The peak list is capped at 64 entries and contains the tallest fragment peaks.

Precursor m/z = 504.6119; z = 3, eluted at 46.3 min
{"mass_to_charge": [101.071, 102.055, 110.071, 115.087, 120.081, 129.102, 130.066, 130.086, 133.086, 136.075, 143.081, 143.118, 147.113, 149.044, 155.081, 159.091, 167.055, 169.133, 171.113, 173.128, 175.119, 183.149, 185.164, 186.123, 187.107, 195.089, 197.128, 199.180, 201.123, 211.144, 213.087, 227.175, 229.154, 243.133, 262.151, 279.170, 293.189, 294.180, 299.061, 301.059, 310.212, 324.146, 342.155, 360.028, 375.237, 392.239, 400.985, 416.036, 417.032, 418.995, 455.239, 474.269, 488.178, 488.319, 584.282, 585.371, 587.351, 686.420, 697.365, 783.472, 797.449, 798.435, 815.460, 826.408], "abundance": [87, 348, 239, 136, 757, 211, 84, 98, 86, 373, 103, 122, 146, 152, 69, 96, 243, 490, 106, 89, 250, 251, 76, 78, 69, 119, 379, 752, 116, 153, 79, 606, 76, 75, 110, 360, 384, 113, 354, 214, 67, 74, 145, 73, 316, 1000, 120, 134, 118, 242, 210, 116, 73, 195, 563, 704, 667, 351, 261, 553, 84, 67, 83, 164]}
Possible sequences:
#1 HGFIEIETPILSR - secure
Molecular formula: C69H110N18O20; Error: -0.3 ppm; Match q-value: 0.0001
Fragment matches: y1 = 175.119 | y2 = 262.151 | y3 = 375.237 | y4 = 488.319 | y5 = 585.371 | y5^2+ = 293.189 | y6 = 686.420 | y7 = 815.460 | b2 = 195.089 | b3 = 342.155 | b4 = 455.239 | b5 = 584.282 | b6 = 697.365 | b7 = 826.408 | y7-H2O = 797.449 | y7-NH3 = 798.435 | b3-H2O = 324.146 | immonium E = 102.055 | immonium H = 110.071 | immonium F = 120.081

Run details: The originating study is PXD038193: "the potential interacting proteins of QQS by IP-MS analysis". Species sampled: Arabidopsis thaliana. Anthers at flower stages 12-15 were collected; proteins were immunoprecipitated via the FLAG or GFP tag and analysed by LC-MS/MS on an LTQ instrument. Sample conditions: material: anthers; time: flower stage 12-15; genotype: QQS overexpression (35S:QQS-Flag); extract: anti-FLAG immunoprecipitation. Protease for the digest: trypsin. Fragment spectra were generated by HCD and measured on LTQ.